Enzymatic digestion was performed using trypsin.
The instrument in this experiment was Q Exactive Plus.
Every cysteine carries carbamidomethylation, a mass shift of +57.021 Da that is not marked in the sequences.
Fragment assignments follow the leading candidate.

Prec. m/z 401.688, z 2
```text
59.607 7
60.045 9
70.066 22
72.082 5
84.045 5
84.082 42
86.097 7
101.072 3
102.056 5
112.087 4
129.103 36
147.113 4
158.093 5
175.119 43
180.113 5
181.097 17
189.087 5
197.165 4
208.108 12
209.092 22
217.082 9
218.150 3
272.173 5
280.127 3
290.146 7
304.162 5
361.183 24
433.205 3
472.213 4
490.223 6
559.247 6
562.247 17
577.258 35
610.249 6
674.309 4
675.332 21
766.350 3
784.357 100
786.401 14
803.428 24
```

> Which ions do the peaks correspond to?
175.119,y1+
290.146,y2+
361.183,y3+
490.223,y4+
577.258,y5+
674.309,y6+
158.093,y1-NH3+
472.213,y4-H2O+
559.247,y5-H2O+
280.127,y5-H2O++
208.108,b2-H2O+
209.092,b2-NH3+
610.249,b6-H2O+
101.072,a1+
60.045,immonium S
70.066,immonium P
84.045,immonium E-H2O
102.056,immonium E
112.087,immonium R-NH3

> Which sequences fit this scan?
QPSEADR (confidence 99%)

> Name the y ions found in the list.
y1, y2, y3, y4, y5 and y6.

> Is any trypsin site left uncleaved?
Count: 0.

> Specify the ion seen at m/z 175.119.
The annotation at m/z 175.119 is y1+, which stands for the last residue (R), charge 1+.